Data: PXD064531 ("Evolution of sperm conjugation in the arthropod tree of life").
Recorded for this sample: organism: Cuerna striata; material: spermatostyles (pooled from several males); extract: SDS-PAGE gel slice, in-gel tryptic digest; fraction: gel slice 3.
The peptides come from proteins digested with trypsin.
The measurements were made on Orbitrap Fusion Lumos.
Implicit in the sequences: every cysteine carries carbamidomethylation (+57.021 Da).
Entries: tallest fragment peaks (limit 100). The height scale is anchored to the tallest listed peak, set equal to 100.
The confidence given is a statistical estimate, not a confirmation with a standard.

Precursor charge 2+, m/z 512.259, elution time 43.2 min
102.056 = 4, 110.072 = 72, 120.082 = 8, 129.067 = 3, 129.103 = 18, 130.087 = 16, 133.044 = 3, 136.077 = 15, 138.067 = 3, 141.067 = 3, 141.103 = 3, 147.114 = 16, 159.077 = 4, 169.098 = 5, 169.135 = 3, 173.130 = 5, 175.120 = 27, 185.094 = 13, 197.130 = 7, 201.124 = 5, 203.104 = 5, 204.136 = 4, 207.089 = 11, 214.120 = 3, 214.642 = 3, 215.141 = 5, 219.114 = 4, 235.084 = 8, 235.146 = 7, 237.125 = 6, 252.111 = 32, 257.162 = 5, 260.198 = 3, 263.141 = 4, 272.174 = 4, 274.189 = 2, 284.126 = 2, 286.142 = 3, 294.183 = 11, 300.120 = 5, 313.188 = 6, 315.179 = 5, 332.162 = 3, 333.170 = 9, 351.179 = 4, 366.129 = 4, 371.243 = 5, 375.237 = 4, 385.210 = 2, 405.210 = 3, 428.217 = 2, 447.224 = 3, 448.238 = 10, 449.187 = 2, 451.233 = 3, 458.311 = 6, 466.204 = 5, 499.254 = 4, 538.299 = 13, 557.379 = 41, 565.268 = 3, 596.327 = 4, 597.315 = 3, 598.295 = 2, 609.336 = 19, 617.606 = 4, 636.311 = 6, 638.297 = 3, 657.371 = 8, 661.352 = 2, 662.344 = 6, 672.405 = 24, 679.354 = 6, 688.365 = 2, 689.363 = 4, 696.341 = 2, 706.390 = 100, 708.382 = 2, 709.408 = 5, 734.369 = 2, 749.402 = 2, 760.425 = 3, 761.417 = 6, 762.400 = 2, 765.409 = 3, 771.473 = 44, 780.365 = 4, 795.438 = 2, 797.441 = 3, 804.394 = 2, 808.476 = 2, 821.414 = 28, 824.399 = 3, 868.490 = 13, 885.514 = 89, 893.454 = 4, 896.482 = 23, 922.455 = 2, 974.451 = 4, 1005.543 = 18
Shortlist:
1) TTDPAYLSR | 0.99
PTMs: none | Chemical formula: C44H70N12O16 | Calculated monoisotopic mass: 1022.5033 Da | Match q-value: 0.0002 | Neutral mass: 1022.503 Da
Annotated peaks: {"706.390": "y6", "821.414": "y7", "175.120": "y1", "609.336": "y5", "136.077": "imm Y", "538.299": "y4", "185.094": "b2-H2O", "300.120": "b3-H2O", "203.104": "b2", "375.237": "y3", "689.363": "y6-NH3", "332.162": "internal PAY", "922.455": "y8", "284.126": "internal DPA", "804.394": "y7-NH3"}